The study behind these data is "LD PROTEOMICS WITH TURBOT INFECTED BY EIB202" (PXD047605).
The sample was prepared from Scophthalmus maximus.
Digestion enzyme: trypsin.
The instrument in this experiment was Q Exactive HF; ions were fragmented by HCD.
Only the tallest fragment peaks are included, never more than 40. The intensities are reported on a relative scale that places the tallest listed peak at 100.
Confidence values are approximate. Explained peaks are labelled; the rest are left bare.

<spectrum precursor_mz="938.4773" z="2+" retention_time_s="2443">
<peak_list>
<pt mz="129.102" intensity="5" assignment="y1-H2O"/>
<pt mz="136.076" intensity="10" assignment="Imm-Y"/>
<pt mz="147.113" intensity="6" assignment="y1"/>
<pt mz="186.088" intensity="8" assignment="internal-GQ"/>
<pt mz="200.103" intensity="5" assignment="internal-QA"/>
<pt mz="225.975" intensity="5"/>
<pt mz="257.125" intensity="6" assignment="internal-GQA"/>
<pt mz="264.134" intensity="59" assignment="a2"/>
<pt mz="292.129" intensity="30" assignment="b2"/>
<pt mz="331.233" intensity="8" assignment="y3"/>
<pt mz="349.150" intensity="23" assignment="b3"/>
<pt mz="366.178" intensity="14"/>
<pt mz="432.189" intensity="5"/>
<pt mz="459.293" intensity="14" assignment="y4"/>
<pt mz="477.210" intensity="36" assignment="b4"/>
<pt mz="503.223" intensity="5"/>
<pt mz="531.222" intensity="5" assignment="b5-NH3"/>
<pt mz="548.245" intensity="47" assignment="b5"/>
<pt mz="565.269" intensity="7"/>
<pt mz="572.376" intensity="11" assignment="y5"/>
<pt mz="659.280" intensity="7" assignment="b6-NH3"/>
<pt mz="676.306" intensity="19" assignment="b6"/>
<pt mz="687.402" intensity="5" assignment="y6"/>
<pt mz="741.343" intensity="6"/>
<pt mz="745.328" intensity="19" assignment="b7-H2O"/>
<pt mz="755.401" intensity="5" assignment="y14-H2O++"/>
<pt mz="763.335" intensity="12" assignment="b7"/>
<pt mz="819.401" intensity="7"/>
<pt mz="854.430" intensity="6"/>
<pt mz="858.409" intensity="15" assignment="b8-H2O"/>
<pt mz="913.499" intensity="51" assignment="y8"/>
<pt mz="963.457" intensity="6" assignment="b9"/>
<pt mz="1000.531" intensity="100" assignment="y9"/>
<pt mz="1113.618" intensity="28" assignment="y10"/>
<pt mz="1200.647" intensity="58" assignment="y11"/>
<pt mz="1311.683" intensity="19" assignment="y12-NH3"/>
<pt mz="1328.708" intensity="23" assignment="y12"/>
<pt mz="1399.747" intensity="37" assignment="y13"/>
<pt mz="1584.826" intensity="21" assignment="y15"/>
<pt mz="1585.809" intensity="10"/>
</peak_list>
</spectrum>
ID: (+57.02)-AYGQAQSISPEDIQALK (65%)
Precursor neutral mass: 1874.940 Da